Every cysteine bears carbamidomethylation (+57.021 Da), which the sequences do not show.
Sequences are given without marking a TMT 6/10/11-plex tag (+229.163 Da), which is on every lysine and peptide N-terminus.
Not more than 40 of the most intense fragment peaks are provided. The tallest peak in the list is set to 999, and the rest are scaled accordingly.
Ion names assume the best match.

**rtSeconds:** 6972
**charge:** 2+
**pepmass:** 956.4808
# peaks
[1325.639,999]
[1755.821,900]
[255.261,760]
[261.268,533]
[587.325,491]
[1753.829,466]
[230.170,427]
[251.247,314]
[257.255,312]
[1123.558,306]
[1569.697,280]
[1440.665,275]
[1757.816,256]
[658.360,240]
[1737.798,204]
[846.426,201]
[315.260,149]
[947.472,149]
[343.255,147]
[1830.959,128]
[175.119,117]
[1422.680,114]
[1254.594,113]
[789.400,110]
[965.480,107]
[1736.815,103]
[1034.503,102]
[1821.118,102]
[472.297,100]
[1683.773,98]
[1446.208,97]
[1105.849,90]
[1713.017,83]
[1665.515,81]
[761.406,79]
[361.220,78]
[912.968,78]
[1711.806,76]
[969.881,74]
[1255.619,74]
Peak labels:
175.12 y1
361.22 y3
965.48 y9
1123.56 y11
1254.59 y12
1325.64 y13
1440.67 y14
1569.70 y15
343.26 b1
472.30 b2
587.33 b3
658.36 b4
789.40 b5
846.43 b6
947.47 b7
1034.50 b8
315.26 a1
761.41 a5
230.17 tag ion
First choice: LEDAMGTSTTVSEVSR
Confidence: 0.99
Backbone bonds with an ion: 10 of 15
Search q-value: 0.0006
Order taken from the database: T9-E13, V14-S15

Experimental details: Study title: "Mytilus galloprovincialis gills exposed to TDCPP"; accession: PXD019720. This sample is of Mytilus galloprovincialis origin. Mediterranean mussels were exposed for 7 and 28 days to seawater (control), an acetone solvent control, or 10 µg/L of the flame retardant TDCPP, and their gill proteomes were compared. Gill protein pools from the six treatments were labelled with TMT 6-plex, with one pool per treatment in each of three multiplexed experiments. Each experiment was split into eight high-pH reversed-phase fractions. The sample: run type: fraction series; material: gills; mixed conditions: control, solvent control (acetone) and TDCPP 10 µg/L at 7 and 28 days; extract: high pH reversed-phase peptide fraction; fraction: fraction 3. The enzyme used for digestion was trypsin. Spectra from LTQ Orbitrap Elite.